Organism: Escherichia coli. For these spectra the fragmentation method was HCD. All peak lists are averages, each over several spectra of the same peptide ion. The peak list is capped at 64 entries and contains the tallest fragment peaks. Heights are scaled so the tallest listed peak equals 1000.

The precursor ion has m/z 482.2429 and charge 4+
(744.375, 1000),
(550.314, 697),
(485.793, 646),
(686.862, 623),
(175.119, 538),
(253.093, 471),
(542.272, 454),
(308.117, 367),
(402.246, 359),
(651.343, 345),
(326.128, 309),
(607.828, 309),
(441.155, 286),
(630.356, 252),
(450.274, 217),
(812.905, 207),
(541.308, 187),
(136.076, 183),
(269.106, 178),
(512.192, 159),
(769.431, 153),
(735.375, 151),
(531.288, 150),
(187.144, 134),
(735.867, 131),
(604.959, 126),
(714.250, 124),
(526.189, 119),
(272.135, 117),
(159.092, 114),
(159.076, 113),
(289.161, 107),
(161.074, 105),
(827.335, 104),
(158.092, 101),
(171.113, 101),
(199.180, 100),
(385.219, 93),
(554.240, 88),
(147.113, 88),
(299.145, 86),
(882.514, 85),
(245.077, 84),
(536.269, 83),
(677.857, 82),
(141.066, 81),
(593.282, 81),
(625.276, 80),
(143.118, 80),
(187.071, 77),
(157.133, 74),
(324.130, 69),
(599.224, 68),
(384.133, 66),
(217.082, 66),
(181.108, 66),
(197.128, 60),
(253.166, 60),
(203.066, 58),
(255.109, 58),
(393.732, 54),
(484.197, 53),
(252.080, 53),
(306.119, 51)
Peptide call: LGMHDASDEALRVELNR (near certain, 99%)
Calculated mass: 1924.9425 Da
Source protein: Esterase FrsA (frsA, P04335)
Location: 325-341
Taxon: Escherichia coli
Fragment matches:
mz,ion
141.07,int(AS-H2O)
143.12,a2
158.09,y1-NH3
159.08,int(AS)
171.11,b2
175.12,y1
187.07,int(DA)
203.07,int(SD)
217.08,int(DE-CO)
245.08,int(DE)
253.09,int(HD)
269.11,int(MH)
272.14,y2-NH3
289.16,y2
324.13,int(HDA)
326.13,int(GMH)
384.13,int(MHD)
385.22,y3-NH3
393.73,y6++
402.25,y3
441.16,int(GMHD)
450.27,y7++
485.79,y8++
531.29,y4
541.31,y9-H2O++
542.27,y14+++
550.31,y9++
554.24,b5
604.96,y16+++
607.83,y10++
625.28,b6
630.36,y5
651.34,y11++
677.86,y12-H2O++
686.86,y12++
735.38,y13-H2O++
735.87,y13-NH3++
744.38,y13++
769.43,y6-NH3
812.91,y14++
827.34,b8
882.51,y7-NH3